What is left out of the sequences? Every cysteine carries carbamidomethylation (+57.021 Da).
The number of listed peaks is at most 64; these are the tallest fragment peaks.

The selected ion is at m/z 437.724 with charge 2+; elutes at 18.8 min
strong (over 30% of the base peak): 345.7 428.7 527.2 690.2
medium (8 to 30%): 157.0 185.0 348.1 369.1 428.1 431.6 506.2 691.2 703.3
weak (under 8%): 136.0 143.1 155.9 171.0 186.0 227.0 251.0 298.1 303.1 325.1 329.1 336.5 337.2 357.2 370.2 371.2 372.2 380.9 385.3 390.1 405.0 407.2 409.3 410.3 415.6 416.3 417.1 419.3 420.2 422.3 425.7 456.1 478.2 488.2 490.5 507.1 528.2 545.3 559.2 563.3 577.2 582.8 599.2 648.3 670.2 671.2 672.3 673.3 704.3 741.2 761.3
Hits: {"LAYSAAAAH": 0.99}
Modifications: none
Intensity explained: 74%
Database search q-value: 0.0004
Specificity: one end was not made by the enzyme
Interpreted peaks:
* 155.9 = y(1)+
* 227.0 = y(2)+
* 298.1 = y(3)+
* 369.1 = y(4)+
* 527.2 = y(6)+
* 690.2 = y(7)+
* 345.7 = y(7)++
* 761.3 = y(8)+
* 185.0 = b(2)+
* 348.1 = b(3)+
* 506.2 = b(5)+
* 577.2 = b(6)+
* 648.3 = b(7)+
* 672.3 = y(7)-H2O+
* 417.1 = b(4)-H2O+
* 488.2 = b(5)-H2O+
* 157.0 = a(2)+
* 407.2 = a(4)+
* 428.7 = prec-H2O++
* 136.0 = immonium Y
* 370.2 = y(4)+ isotope
* 507.1 = b(5)+ isotope
* 528.2 = y(6)+ isotope
* 691.2 = y(7)+ isotope

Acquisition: Synthetic tryptic peptides representing human proteins were made in pools of about 1,000 peptides and measured by LC-MS/MS. Runs differ by peptide pool and by fragmentation method (HCD, CID, ETD, EThCD), to build a spectral library for deep-learning spectrum prediction. The sample: run type: standard; material: synthetic tryptic peptide pool. Instrument = Orbitrap Fusion ETD; fragmentation = CID. Fragments were measured at unit resolution, so match them within 0.5 m/z. The sample consists of synthetic peptides.